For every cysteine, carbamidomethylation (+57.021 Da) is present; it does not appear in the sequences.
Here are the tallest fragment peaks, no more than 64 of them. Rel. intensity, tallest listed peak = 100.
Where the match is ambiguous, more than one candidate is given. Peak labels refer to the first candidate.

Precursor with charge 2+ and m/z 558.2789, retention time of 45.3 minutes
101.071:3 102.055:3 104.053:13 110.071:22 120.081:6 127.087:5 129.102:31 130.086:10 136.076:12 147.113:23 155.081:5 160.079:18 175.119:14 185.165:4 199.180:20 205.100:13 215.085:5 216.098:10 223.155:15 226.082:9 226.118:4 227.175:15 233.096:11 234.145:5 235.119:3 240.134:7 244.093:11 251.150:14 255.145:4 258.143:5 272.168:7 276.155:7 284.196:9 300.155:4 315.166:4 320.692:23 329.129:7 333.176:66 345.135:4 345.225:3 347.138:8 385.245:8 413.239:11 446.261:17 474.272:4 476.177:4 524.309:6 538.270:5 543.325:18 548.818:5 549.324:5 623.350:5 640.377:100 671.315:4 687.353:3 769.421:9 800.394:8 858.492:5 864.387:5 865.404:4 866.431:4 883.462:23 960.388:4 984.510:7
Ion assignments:
175.119: y1
345.225: y3
543.325: y5
272.168: y5++
640.377: y6
320.692: y6++
769.421: y7
883.462: y8
984.510: y9
233.096: b2
347.138: b3
476.177: b4
623.350: y6-NH3
866.431: y8-NH3
215.085: b2-H2O
329.129: b3-H2O
205.100: a2
102.055: imm E
104.053: imm M
Best hit: MTNEPPTGLR, probability 99%
Elemental formula: C46H78N14O16S; Monoisotopic mass: 1114.5441 Da; Error: -0.8 ppm; Explained intensity: 38%; Bond coverage: 7 of 9; Protein's organism: Homo sapiens; Neutral mass: 1114.543 Da; Order not fixed by the main ion series: P6-T7, G8-L9

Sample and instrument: Species of origin: Homo sapiens. Sample details: material: ejaculated spermatozoa. Enzyme: trypsin. Ions fragmented via HCD.